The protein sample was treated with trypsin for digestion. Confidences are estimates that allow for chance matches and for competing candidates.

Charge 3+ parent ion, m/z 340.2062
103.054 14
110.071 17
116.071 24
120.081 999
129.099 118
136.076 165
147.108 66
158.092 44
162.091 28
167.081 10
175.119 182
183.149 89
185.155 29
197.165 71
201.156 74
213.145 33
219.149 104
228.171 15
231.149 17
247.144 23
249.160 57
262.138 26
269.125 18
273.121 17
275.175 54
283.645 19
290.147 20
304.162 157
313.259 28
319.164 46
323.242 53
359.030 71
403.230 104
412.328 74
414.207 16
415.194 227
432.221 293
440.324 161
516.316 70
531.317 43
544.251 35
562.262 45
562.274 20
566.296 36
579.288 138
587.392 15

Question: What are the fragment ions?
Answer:
mz,ion
175.119,y1 +R
304.162,y2 +E
432.221,y3 +Q
579.288,y4 +F
290.147,y4²⁺
228.171,b2 +KV
440.324,b4 +LV
587.392,b5 +F
158.092,y1-NH3
414.207,y3-H2O
415.194,y3-NH3
562.262,y4-NH3
323.242,b3-H2O
313.259,a3
412.328,a4
219.149,int(VF-CO)
247.144,int(VF)
120.081,imm(F)

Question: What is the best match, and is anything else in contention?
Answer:
1. KVLVFQER [very strong, 99%]

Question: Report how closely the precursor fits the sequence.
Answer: m/z (calc) = 340.2063; error = -0.3 ppm.

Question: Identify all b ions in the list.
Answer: b2, b4 and b5.

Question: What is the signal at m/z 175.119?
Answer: Assignment for m/z 175.119: y1, i.e. the last residue (R), charge 1+.